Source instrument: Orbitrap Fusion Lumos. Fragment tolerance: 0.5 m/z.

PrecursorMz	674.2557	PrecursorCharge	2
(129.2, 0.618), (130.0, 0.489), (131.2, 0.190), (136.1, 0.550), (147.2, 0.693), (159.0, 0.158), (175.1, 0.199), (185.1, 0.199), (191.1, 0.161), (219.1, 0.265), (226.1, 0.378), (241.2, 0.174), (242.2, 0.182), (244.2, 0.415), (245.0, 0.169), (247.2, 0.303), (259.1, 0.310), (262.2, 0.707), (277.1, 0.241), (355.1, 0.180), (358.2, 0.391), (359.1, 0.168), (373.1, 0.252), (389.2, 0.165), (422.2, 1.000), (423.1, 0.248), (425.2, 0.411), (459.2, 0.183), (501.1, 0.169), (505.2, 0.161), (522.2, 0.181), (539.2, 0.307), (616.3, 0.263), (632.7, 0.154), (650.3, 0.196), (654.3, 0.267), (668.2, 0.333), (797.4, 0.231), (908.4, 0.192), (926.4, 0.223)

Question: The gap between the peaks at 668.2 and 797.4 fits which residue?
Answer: Taking the difference yields 129.2, in agreement with glutamate (E), residue mass 129.0.

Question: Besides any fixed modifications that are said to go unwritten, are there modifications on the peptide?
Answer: Yes. Modification(s): ammonia loss on the N-terminus and oxidation on M3.

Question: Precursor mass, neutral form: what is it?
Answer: From (m/z − 1.00728) × 2 we get 1346.497 Da.

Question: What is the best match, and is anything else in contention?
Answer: (-17.03)-QYM(+15.99)EEENYDK 0.98

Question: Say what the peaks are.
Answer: 129.2: y1-H2O; 136.1: immonium Y; 147.2: y1; 244.2: y2-H2O; 247.2: a2; 262.2: y2; 422.2: b3; 423.1: b3 M+1; 425.2: y3; 522.2: y4-NH3; 539.2: y4; 650.3: y5-H2O; 668.2: y5; 797.4: y6; 908.4: y7-H2O; 926.4: y7

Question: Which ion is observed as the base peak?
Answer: Peak at m/z 422.2, assigned b3: the first 3 residues (QYM), charge 1+.

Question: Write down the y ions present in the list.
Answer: y1, y2, y3, y4, y5, y6 and y7.

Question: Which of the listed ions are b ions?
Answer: b3.

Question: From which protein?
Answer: Mitochondrial import receptor subunit TOM70 (Tomm70, Q9CZW5), residues 306 to 315.